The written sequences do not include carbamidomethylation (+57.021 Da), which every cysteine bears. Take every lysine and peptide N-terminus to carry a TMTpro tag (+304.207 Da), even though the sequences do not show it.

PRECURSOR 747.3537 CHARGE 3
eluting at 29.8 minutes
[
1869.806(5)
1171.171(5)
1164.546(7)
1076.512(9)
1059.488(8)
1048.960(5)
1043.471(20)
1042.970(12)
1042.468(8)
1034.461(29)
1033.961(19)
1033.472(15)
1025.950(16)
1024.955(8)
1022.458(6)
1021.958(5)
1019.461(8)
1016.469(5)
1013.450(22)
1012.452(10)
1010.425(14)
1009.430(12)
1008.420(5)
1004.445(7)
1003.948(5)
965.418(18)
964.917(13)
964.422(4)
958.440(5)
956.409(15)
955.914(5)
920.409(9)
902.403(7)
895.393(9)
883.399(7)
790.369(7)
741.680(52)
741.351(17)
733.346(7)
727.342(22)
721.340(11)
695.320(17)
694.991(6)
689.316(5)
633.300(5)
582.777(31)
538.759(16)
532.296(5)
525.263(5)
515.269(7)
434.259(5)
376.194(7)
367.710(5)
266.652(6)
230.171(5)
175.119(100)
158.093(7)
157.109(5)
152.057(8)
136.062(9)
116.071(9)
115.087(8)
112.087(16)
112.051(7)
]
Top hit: EGSRGEEDTGQEEGGSRR
How sure: high
Modifications: only the fixed ones
Calculated monoisotopic mass: 2239.0386 Da
Backbone bonds with an ion: 8 of 17
Protein match: E3 ubiquitin-protein ligase HUWE1 (HUWE1, Q7Z6Z7)
Residues: 1296-1313
Measured neutral mass: 2239.039 Da
Stretches of unproven order: G2-R4, G5-E7, G10-E13, G15-R17
Annotated peaks: {"immonium R-NH3": 112.087, "y1-H2O": 157.109, "y1-NH3": 158.093, "y1": 175.119, "y5^2": 266.652, "b4^2": 367.710, "b1": 434.259, "y5-NH3": 515.269, "b7^2": 525.263, "y5": 532.296, "y10^2": 538.759, "b8^2": 582.777, "b9^2": 633.300, "prec-H2O^3": 741.351, "prec-NH3^3": 741.680, "b14^2": 883.399, "y17-NH3^2": 895.393, "y9-NH3": 958.440, "b17-NH3^2": 1024.955, "b17^2": 1033.472, "y10-NH3": 1059.488, "y10": 1076.512, "b8": 1164.546}

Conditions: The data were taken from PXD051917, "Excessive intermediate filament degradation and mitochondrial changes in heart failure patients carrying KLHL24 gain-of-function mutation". Organism(s): Homo sapiens. Proteolysis: trypsin. Spectra were recorded on Orbitrap Exploris 480 using HCD fragmentation.